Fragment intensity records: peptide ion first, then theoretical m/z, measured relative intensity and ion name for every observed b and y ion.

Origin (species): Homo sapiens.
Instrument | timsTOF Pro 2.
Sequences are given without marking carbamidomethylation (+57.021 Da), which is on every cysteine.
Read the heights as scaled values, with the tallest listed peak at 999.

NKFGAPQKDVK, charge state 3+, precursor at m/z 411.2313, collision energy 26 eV
246.181 : 720 y2; 357.711 : 770 y6++; 361.208 : 999 y3; 390.214 : 393 b3; 489.303 : 164 y4; 493.756 : 164 b9++; 518.272 : 180 b5; 543.291 : 835 b10++; 615.325 : 410 b6; 714.414 : 753 y6;
785.452 : 180 y7; 842.473 : 164 y8

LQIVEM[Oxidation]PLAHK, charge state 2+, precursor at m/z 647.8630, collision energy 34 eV
242.150 : 373 b2; 284.172 : 853 y2; 355.209 : 559 y3; 355.234 : 599 b3; 565.346 : 999 y5; 712.381 : 519 y6; 730.380 : 333 b6; 841.424 : 160 y7; 940.492 : 693 y8; 940.517 : 160 b8;
1053.576 : 546 y9

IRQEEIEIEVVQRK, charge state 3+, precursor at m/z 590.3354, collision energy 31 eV
265.674 : 866 y4++; 431.272 : 453 y3; 527.294 : 146 b4; 530.341 : 693 y4; 557.335 : 320 y9++; 629.409 : 280 y5; 656.336 : 999 b5; 758.452 : 133 y6; 769.420 : 373 b6; 871.536 : 146 y7;
898.463 : 333 b7; 1000.579 : 306 y8; 1011.547 : 146 b8; 1140.589 : 333 b9

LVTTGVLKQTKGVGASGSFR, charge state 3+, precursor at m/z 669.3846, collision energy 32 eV
213.160 : 511 b2; 314.207 : 488 b3; 409.219 : 261 y3; 466.241 : 114 y4; 472.277 : 295 b5; 483.262 : 772 y10++; 553.273 : 613 y5; 571.345 : 624 b6; 597.815 : 284 y12++; 613.877 : 477 b12++;
624.310 : 420 y6; 661.862 : 579 y13++; 681.331 : 988 y7; 684.429 : 500 b7; 691.922 : 125 b14++; 718.404 : 647 y14++; 767.939 : 114 y15++; 780.400 : 840 y8; 796.449 : 760 y16++; 799.467 : 307 b17++;
837.421 : 999 y9; 846.973 : 397 y17++; 897.497 : 885 y18++; 965.516 : 477 y10; 1169.725 : 261 b11; 1194.623 : 465 y12; 1435.802 : 125 y14

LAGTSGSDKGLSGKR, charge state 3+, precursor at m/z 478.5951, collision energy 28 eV
242.150 : 99 b3; 373.238 : 726 y7++; 430.751 : 173 y8++; 447.267 : 636 y4; 474.267 : 198 y9++; 502.778 : 652 y10++; 546.294 : 619 y11++; 560.352 : 694 y5; 596.818 : 339 y12++; 617.373 : 859 y6;
625.328 : 999 y13++; 660.847 : 190 y14++; 745.468 : 818 y7; 860.495 : 421 y8; 874.427 : 116 b10; 947.527 : 528 y9; 987.511 : 182 b11; 1004.548 : 190 y10; 1091.580 : 124 y11